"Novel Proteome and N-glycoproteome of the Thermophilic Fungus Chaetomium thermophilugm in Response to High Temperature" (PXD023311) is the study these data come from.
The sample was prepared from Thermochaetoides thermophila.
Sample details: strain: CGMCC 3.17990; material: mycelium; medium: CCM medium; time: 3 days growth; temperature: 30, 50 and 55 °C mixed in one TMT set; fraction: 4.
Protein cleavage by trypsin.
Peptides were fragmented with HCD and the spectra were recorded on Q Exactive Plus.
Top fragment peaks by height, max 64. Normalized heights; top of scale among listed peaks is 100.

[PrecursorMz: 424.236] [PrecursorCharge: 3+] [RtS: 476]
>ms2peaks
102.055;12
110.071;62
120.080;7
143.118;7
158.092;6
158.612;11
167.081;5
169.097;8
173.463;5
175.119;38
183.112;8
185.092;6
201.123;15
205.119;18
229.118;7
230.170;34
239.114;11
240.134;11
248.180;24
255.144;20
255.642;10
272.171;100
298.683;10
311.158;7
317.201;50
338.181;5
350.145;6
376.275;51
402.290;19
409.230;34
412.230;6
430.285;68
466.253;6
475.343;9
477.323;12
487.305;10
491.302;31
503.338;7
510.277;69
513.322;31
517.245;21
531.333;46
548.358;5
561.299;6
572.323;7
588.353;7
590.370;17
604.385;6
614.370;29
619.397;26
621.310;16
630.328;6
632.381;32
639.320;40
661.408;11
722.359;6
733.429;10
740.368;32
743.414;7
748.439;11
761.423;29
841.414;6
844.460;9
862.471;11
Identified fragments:
102.055,immonium E
110.071,immonium H
158.092,y1-NH3
175.119,y1
205.119,y3^2
230.170,tag ion
239.114,int(TH)
255.144,y2-NH3
255.642,y4^2
272.171,y2
311.158,y5-H2O^2
317.201,b1
402.290,a2
409.230,y3
430.285,b2
503.338,a3
510.277,y4
513.322,b3-H2O
531.333,b3
604.385,a4
614.370,b4-H2O
621.310,y5-H2O
632.381,b4
639.320,y5
722.359,y6-H2O
733.429,a5
740.368,y6
743.414,b5-H2O
761.423,b5
841.414,y7
844.460,b6-H2O
862.471,b6
Candidate peptides:
1. (+229.16)-SLTTETHPR (0.99)
PTMs: a TMT 6/10/11-plex tag on the N-terminus
Molecular formula: C51[13C]4H92N15[15N]O18
Intensity explained: 70%
Bonds covered: 8 of 8
From protein: Glucanase (CTHT_0031000, G0S477)
Location: 23-31
Neutral mass: 1269.686 Da
Cleavage: one end was not made by the enzyme
Order taken from the database: none